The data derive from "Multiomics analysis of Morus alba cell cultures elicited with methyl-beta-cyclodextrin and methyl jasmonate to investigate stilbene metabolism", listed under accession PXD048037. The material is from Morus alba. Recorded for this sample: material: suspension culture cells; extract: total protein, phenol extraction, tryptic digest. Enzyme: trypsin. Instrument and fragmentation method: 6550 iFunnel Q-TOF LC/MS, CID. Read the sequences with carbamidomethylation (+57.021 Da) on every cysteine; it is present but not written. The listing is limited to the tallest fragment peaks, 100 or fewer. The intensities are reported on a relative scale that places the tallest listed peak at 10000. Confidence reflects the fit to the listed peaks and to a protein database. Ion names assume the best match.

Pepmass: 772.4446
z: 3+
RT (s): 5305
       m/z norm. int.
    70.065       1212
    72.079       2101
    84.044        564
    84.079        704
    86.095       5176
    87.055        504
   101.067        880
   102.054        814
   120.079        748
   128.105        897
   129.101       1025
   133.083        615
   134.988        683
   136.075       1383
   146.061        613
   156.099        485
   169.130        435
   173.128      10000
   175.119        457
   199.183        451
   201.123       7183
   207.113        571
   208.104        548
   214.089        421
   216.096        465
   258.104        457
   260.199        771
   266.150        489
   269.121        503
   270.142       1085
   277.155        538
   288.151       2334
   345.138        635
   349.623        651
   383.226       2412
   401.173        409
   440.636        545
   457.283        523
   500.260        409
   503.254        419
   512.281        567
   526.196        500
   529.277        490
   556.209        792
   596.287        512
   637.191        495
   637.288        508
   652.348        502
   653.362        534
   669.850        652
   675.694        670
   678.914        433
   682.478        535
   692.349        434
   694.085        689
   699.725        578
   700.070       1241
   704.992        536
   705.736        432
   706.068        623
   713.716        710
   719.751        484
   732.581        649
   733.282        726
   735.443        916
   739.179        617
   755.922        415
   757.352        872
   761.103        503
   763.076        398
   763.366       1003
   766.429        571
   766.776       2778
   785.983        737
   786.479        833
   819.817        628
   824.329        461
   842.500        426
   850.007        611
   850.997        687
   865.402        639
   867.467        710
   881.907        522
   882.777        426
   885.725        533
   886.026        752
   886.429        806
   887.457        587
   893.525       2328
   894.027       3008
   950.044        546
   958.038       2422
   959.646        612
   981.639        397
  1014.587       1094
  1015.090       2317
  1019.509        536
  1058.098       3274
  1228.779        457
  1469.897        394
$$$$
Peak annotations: 70.065 immonium P; 72.079 immonium V; 84.044 immonium E-H2O; 84.079 immonium K-NH3; 86.095 immonium L/I; 87.055 immonium N; 102.054 immonium E; 120.079 immonium F; 129.101 y1-H2O; 173.128 a2; 201.123 b2; 216.096 int SQ; 260.199 y2; 270.142 b3-H2O; 288.151 b3; 345.138 int ESQ; 383.226 b4-H2O; 512.281 b5-H2O; 678.914 y12^2; 682.478 y6; 705.736 y19^3; 706.068 y19^3 13C; 766.429 parent-H2O^3; 766.776 parent-NH3^3; 785.983 y14^2; 786.479 y14^2 13C; 850.007 y15^2; 893.525 y16^2; 894.027 y16^2 13C; 958.038 y17^2; 981.639 y9; 1014.587 y18^2; 1015.090 y18^2 13C; 1058.098 y19^2; 1469.897 y13
Hits:
1) SLSLESQTLEFVNGKPLVLLK [99%]
Modified residues: none | Calculated monoisotopic mass: 2314.3148 Da | Mass error: -1.2 ppm | Matched intensity: 61% | Bonds covered: 11 of 20 | Measured neutral mass: 2314.312 Da | Order not shown by the fragments: S1-L2, E10-V12, N13-K15, P16-L19, L20-K21